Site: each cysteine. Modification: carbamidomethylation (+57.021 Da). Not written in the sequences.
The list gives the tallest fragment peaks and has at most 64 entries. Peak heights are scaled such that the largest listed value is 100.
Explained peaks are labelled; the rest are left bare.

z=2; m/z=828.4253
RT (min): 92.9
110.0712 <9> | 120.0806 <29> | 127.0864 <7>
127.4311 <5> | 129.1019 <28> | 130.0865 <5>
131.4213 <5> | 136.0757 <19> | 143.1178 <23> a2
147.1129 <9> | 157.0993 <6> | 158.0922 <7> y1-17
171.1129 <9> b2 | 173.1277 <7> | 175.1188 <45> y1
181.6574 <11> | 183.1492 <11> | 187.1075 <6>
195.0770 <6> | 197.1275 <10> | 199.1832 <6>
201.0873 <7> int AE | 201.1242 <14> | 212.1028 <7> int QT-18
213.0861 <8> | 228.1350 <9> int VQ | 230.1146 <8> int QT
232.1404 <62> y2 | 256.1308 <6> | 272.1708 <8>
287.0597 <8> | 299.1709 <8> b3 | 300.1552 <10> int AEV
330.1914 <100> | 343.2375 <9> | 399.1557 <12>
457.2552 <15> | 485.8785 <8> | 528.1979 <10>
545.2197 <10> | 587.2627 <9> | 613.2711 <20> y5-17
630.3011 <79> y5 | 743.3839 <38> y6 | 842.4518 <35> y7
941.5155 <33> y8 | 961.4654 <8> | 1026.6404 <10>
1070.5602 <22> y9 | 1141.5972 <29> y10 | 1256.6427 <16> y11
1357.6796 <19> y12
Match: AVQTDAEVVLPWDGR, secure, 99%
Molecular formula: C73H114N20O24; Monoisotopic mass: 1654.8315 Da; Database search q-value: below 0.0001; Protein match: Probable molybdenum cofactor guanylyltransferase (mobA, P9WJQ9); Residues: 123-137; Protein's organism: Mycobacterium tuberculosis; Observed mass: 1654.836 Da; Order taken from the database: A1-V2, P11-D13

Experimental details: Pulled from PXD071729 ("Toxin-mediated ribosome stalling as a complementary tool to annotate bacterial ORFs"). Organism: Mycobacterium tuberculosis H37Rv. Proteins were proteolysed with trypsin. Instrument: Orbitrap Eclipse.